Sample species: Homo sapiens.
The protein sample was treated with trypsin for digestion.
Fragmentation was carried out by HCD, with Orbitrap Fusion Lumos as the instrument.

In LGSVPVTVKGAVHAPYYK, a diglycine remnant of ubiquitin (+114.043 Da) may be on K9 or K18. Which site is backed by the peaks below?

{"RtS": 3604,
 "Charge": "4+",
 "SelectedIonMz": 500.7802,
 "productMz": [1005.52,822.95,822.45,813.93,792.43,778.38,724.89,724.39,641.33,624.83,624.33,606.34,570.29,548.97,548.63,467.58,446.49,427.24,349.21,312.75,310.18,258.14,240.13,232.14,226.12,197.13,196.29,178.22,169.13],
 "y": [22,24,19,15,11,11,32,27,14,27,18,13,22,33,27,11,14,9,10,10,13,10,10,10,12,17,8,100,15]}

There is a fit between y4 at 570.29, y5 at 641.33 and y9 at 1005.52 and K9, and none between y4 at 570.29, y5 at 641.33 and y9 at 1005.52 and K18. Result: site K9, LGSVPVTVK(+114.04)GAVHAPYYK.

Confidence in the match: very strong
Peak labels:
240.13  b3-H2O
258.14  b3
310.18  y2
548.63  y14³⁺
548.97  y14³⁺ iso1
570.29  y4
624.33  y10²⁺
624.83  y10²⁺ iso1
641.33  y5
724.39  y12²⁺
724.89  y12²⁺ iso1
778.38  y6
813.93  y14-NH3²⁺
822.45  y14²⁺
822.95  y14²⁺ iso1
1005.52  y9